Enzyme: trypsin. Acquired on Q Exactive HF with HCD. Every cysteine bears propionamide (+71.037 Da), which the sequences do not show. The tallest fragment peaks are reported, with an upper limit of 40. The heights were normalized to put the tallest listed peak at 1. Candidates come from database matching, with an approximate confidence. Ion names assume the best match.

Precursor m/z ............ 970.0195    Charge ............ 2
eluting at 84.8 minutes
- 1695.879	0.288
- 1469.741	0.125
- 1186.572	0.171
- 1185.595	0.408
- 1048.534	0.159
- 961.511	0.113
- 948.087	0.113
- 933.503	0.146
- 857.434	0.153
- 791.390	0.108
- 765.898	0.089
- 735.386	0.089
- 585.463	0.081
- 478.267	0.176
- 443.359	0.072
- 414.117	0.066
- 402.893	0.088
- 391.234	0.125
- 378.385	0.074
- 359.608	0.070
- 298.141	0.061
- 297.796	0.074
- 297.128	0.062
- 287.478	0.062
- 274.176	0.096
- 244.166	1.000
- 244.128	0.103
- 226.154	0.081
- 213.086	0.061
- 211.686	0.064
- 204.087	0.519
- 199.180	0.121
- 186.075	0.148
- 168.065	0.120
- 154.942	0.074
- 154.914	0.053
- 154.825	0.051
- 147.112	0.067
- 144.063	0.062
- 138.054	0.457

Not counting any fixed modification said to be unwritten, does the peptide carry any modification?
No, there is none to report.

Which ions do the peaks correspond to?
244.166 -> y2; 1185.595 -> y10; 1695.879 -> b15; 478.267 -> y4; 1048.534 -> y9; 933.503 -> y8; 1469.741 -> y13; 391.234 -> y3; 199.180 -> a2; 961.511 -> precursor-NH3^2; 244.128 -> internal DK; 765.898 -> b14-H2O^2; 226.154 -> y2-H2O; 147.112 -> y1

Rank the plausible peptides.
IIDKNGIHDLDNISFPK (firm, 99%)

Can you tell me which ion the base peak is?
m/z 244.166 represents y2, namely the last 2 residues (PK), charge 1+.